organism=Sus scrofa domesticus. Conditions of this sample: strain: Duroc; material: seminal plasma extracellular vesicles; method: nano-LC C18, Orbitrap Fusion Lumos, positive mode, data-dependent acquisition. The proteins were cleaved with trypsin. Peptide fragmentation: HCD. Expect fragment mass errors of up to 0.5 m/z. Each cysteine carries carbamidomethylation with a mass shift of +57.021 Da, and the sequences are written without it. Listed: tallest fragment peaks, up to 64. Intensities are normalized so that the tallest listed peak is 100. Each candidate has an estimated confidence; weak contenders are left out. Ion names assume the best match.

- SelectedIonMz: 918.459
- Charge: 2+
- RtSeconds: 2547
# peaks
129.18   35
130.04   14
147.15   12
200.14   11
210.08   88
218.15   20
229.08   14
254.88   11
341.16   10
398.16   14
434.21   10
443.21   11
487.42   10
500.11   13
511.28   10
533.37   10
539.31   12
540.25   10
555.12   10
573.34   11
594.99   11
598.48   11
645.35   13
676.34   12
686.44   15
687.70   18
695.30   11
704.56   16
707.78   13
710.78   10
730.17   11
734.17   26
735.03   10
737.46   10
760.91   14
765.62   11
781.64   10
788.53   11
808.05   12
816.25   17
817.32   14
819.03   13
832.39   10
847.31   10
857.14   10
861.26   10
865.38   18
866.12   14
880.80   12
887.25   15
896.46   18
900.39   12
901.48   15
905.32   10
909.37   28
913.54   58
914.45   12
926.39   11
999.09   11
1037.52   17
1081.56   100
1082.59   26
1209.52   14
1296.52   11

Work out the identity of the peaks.
200.14: b(3), 434.21: y(4), 533.37: y(5), 816.25: y(7), 819.03: y(16)^2+, 896.46: y(8)-NH3, 905.32: b(11)-H2O, 909.37: precursor-H2O^2+, 913.54: y(8), 914.45: y(8) isotope, 1081.56: y(10), 1082.59: y(10) isotope, 1209.52: y(11), 1296.52: y(12)

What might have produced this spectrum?
AAGPGADSQPAPPWVTTGR (confident)

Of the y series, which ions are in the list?
y4, y5, y7, y8, y10, y11, y12 and y16.

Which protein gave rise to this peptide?
CRACD like (CRACDL, A0A4X1W388), residues 813 to 831 (not unique: other genes encoding it, 1).